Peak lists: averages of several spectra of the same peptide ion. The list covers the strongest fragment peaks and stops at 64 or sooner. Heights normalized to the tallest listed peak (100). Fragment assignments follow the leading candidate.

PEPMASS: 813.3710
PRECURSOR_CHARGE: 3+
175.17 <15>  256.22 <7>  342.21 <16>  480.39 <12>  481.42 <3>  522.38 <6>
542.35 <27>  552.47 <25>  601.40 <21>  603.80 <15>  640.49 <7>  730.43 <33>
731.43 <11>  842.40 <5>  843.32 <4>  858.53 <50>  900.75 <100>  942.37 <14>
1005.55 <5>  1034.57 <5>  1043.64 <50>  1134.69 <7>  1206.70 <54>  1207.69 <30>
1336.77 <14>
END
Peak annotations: 175.17 y(1)+; 256.22 b(2)+; 342.21 y(3)-NH3+; 522.38 y(9)++; 552.47 b(9)++; 601.40 y(5)+; 603.80 y(10)++; 730.43 y(6)+; 731.43 y(6)+ isotope; 858.53 y(7)+; 900.75 y(15)++; 942.37 y(16)-H3PO4++; 1005.55 b(9)-H3PO4+; 1034.57 y(17)++; 1043.64 y(9)+; 1134.69 b(10)-H3PO4+; 1206.70 y(10)+; 1207.69 y(10)+ isotope
Call: VRDST(ph)PETHEYGKQEEIPSR, 55%; or VRDS(ph)TPETHEYGKQEEIPSR, 30%; or VRDSTPET(ph)HEYGKQEEIPSR, 10%
These differ only in where the modification sits.

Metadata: Organism of origin: Zea mays. Method used for fragmentation: HCD. Low-resolution MS/MS; allow 0.5 m/z on fragment masses.